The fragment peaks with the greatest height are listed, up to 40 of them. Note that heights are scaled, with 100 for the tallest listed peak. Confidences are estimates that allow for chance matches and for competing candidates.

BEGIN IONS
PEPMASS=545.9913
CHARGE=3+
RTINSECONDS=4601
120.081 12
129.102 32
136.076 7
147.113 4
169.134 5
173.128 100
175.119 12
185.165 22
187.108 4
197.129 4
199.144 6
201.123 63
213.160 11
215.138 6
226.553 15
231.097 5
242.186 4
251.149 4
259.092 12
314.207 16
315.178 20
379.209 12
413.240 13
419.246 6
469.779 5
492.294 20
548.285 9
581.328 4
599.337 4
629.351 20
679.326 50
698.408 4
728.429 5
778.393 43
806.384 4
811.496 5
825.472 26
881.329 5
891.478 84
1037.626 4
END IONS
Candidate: EEIKVVIPVHLFGR
Est. probability: 99%
Modified residues: none
Chemical formula: C77H126N20O19
Calculated mass: 1634.9508 Da
Bonds covered: 9 of 13
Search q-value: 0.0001
Source protein: PLP-dependent enzyme possibly involved in cell wall biogenesis (Ferpe_0596, H9UB33)
Observed mass: 1634.952 Da
Residues the ladder does not order: I3-V5, F12-G13
Labelled peaks: imm F at 120.081, y1 at 175.119, a2 at 231.097, b2 at 259.092, y5++ at 315.178, y3 at 379.209, y7++ at 413.240, y8++ at 469.779, y4 at 492.294, b5-H2O at 581.328, b5 at 599.337, y5 at 629.351, b6 at 698.408, y6 at 728.429, b7 at 811.496, y7 at 825.472, y9 at 1037.626
Probably mixed in: TVLVMEMIR [z=2] - b2 at 201.123, b3 at 314.207, y3 at 419.246, y4 at 548.285, y5 at 679.326, y6 at 778.393, y7 at 891.478

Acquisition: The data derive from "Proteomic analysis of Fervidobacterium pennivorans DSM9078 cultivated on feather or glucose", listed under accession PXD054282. Organism(s): Fervidobacterium pennivorans DSM 9078. The sample: strain: DSM 9078; genome: CP003260. The peptides result from digestion with trypsin. Instrument = Orbitrap Exploris 480.